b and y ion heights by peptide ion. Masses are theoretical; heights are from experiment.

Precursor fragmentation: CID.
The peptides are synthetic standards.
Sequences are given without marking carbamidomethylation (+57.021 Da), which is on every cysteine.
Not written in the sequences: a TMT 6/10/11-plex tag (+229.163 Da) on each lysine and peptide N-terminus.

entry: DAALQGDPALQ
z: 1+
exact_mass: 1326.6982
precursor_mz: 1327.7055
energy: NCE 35
MZ: [416.234, 428.250, 487.271, 600.355, 728.414, 785.435, 841.441, 900.462, 983.516, 997.515, 1068.552, 1181.636]
h: [50, 10, 90, 130, 220, 80, 10, 999, 10, 20, 210, 360]
annotation: ["b2", "y4", "b3", "b4", "b5", "b6", "y8", "b7", "y10", "b8", "b9", "b10"]

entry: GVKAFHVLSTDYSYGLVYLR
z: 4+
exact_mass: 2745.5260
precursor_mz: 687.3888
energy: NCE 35
MZ: [288.203, 366.899, 372.263, 399.922, 437.616, 442.255, 451.266, 466.627, 481.315, 485.771, 500.310, 538.652, 550.335, 567.303, 593.006, 599.379, 622.017, 645.000, 655.921, 663.419, 668.679, 675.340, 676.372, 695.379, 699.437, 718.856, 720.440, 733.073, 743.518, 749.961, 766.096, 775.398, 787.765, 807.474, 814.555, 820.451, 824.933, 858.145, 883.504, 889.006, 893.462, 932.522, 961.624, 970.536, 1014.054, 1042.564, 1099.107, 1133.599, 1148.641, 1230.678, 1248.626, 1349.674, 1436.706]
h: [40, 150, 10, 230, 200, 40, 250, 90, 160, 20, 20, 999, 529, 60, 529, 90, 539, 20, 160, 200, 130, 130, 170, 460, 30, 50, 569, 350, 20, 20, 270, 60, 30, 250, 50, 160, 40, 150, 300, 140, 20, 190, 30, 210, 20, 130, 30, 100, 50, 10, 40, 30, 40]
annotation: ["y2", "b6^3", "b3^2", "b7^3", "b8^3", "y7^2", "y3", "b9^3", "b5^2", "y8^2", "b10^3", "b11^3", "y4", "y9^2", "b12^3", "b7^2", "b13^3", "y16^3", "b8^2", "y5", "y17^3", "y11^2", "b14^3", "b15^3", "b9^2", "y12^2", "y6", "b16^3", "b3", "b10^2", "b17^3", "y13^2", "y18^3", "b11^2", "b4", "b18^3", "y14^2", "b19^3", "y7", "b12^2", "y15^2", "b13^2", "b5", "y8", "b14^2", "b15^2", "b16^2", "y9", "b17^2", "y19^2", "y10", "y11", "y12"]

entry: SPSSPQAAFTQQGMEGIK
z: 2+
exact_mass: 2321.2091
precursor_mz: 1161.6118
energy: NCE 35
MZ: [376.276, 414.255, 489.360, 501.287, 546.381, 588.319, 675.424, 685.372, 719.882, 755.400, 806.464, 813.430, 819.430, 863.486, 867.956, 884.468, 911.472, 954.988, 955.505, 991.544, 1003.514, 1102.573, 1119.603, 1203.621, 1220.651, 1331.679, 1367.719, 1438.756, 1459.738, 1509.793, 1516.759, 1637.852, 1647.800, 1734.905, 1776.842, 1821.937, 1833.864, 1908.969, 1946.948]
h: [609, 10, 180, 260, 859, 639, 230, 40, 20, 30, 210, 509, 60, 989, 280, 769, 70, 30, 999, 450, 759, 989, 490, 340, 949, 380, 999, 739, 360, 490, 150, 60, 210, 699, 579, 180, 160, 10, 350]
annotation: ["y1", "b2", "y2", "b3", "y3", "b4", "y4", "b5", "y11^2", "y12^2", "y5", "b6", "y13^2", "y6", "y14^2", "b7", "y15^2", "y16^2", "b8", "y7", "y17^2", "b9", "y8", "b10", "y9", "b11", "y10", "y11", "b12", "y12", "b13", "y13", "b14", "y14", "b15", "y15", "b16", "y16", "b17"]